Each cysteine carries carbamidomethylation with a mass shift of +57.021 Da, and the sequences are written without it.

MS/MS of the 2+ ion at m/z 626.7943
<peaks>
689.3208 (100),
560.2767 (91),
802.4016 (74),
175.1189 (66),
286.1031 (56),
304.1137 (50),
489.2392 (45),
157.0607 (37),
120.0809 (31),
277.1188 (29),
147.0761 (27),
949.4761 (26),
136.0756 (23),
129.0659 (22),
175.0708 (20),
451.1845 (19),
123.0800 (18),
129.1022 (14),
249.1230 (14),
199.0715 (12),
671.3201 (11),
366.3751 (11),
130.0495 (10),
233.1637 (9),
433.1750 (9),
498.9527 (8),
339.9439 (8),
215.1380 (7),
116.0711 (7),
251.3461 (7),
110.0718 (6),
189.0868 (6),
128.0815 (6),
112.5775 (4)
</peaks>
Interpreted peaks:
120.0809 imm(F)
129.0659 AG internal
147.0761 a2
157.0607 b2-H2O
175.0708 b2
175.1189 y1
249.1230 EF-CO internal
277.1188 EF internal
286.1031 b3-H2O
304.1137 b3
433.1750 b4-H2O
451.1845 b4
489.2392 y5
560.2767 y6
671.3201 y7-H2O
689.3208 y7
802.4016 y8
949.4761 y9
Match: SSEFIEAGAADR
Confidence: 0.99
Calculated monoisotopic mass: 1251.5731 Da
Explained intensity: 82%
Bonds covered: 7 of 11
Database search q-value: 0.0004
Source protein: Acetylglutamate kinase (argB, Q6V1L5)
Location: 2-13
Neutral mass: 1251.574 Da

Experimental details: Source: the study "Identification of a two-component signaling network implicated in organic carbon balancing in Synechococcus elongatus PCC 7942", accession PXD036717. organism=Synechococcus elongatus PCC 7942 = FACHB-805. The protease used was trypsin. The peptides were measured on Q Exactive. Charge deconvolution was applied to those fragments whose charge was readable.